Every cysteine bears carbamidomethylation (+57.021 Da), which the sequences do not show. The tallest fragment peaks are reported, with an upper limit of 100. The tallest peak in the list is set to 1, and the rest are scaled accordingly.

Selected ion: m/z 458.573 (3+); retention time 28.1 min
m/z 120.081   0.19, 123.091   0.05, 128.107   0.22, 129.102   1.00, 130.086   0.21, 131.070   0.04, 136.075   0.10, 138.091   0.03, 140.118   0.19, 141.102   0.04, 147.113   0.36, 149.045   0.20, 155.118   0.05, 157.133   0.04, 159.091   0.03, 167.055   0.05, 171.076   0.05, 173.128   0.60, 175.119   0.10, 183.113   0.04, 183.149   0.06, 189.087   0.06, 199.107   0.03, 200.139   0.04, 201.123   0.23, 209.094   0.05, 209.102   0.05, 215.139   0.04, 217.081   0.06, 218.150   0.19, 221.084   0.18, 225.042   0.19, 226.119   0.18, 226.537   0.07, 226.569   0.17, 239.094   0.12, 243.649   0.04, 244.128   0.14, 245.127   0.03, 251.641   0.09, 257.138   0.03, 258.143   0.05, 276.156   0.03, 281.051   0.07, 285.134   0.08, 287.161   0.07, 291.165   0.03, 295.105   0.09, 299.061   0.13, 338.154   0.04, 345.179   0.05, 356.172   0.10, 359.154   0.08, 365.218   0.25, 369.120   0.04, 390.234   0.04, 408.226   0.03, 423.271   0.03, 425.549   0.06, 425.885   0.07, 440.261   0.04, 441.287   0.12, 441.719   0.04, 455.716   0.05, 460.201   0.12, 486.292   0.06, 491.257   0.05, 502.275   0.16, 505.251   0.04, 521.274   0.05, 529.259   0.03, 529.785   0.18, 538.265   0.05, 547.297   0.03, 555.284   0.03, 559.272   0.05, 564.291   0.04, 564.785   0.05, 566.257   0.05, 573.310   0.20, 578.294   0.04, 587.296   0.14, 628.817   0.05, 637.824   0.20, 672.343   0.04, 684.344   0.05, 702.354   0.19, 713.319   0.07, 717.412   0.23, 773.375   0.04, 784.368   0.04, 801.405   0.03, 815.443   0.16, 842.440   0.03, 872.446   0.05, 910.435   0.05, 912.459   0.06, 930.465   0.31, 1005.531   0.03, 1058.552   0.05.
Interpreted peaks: imm(F) = 120.08, y(1)-H2O = 129.10, y(1)-NH3 = 130.09, y(1) = 147.11, a(2) = 173.13, y(3) 2+ = 183.11, internal TD-CO = 189.09, y(2)-H2O = 200.14, b(2) = 201.12, internal AH = 209.10, internal TD = 217.08, y(2) = 218.15, internal DK = 244.13, y(4) 2+ = 251.64, internal HF-CO = 257.14, internal HF = 285.13, y(5) 2+ = 287.16, internal TDK = 345.18, internal AHF = 356.17, internal DKD = 359.15, y(3) = 365.22, y(7) 2+ = 408.23, y(11) 3+ = 425.55, y(11) 3+ isotope = 425.89, internal TDKD = 460.20, y(4) = 502.28, b(9) 2+ = 505.25, y(9)-NH3 2+ = 521.27, y(9) 2+ = 529.79, b(5) = 559.27, y(5) = 573.31, y(10)-H2O 2+ = 578.29, y(10) 2+ = 587.30, y(11)-H2O 2+ = 628.82, y(11) 2+ = 637.82, y(6)-H2O = 684.34, y(6) = 702.35, b(7)-NH3 = 784.37, b(7) = 801.41, y(7) = 815.44, b(8) = 872.45, y(8)-H2O = 912.46, y(8) = 930.47, y(9) = 1058.55
Likeliest peptide: VTDKDLEAHFAK
Probability correct: 99%
Other contenders: none
Elemental formula: C61H96N16O20
Calculated monoisotopic mass: 1372.6987 Da
Bond coverage: 11 of 11
Observed mass: 1372.697 Da

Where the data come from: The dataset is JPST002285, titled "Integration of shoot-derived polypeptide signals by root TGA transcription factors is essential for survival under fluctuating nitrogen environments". The sample comes from Arabidopsis thaliana. Digest: trypsin. Precursors were fragmented using HCD; instrument: Orbitrap Exploris 480.